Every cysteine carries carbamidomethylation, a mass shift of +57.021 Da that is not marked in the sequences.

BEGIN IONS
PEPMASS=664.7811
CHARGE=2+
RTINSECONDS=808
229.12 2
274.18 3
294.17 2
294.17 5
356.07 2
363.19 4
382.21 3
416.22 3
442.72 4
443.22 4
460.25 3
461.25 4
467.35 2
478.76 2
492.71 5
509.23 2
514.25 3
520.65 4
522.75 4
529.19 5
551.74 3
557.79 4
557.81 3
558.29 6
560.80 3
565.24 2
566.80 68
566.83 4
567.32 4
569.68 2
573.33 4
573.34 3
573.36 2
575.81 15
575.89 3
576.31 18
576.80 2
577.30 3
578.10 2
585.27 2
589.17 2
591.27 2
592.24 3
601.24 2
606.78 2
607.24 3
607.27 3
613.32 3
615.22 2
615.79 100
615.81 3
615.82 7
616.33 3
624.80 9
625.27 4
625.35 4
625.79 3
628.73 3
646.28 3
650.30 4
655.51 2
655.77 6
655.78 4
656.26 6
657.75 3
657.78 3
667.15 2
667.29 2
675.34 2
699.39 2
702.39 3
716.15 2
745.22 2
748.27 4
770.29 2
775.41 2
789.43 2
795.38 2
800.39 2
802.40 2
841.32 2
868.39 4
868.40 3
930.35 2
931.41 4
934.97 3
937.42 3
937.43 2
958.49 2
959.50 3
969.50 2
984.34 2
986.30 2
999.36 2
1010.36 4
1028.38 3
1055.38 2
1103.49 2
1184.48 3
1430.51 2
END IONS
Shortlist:
#1 RHS[+79.9663]S[+79.9663]QIEGVR (99%)
Mods: phosphorylation on S3 and phosphorylation on S4 | Elemental formula: C47H83N19O22P2 | Mass error: +3.1 ppm | Matched intensity: 29% | Cleavages seen: 5 of 9 | From protein: Bromodomain and WD repeat-containing protein 3 (BRWD3, Q6RI45) | Protein's organism: Homo sapiens | Residues the ladder does not order: R1-H2, S4-Q5, E7-G8, V9-R10
Matched peaks:
- precursor-H3PO4++, 615.79
- precursor-NH3++, 656.26
- precursor-H2O++, 655.77
- b3-H3PO4, 363.19
- y7, 868.39
- y4-NH3, 443.22
- y5, 573.33
- y4, 460.25
- y2, 274.18
- y8-H3PO4, 937.42
- b2, 294.17
- b8, 1055.38

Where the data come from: The sample was obtained from Homo sapiens. The sample: strain: HEK293T; material: cell lysate; extract: TiO2 phosphopeptide enrichment. Digest: trypsin.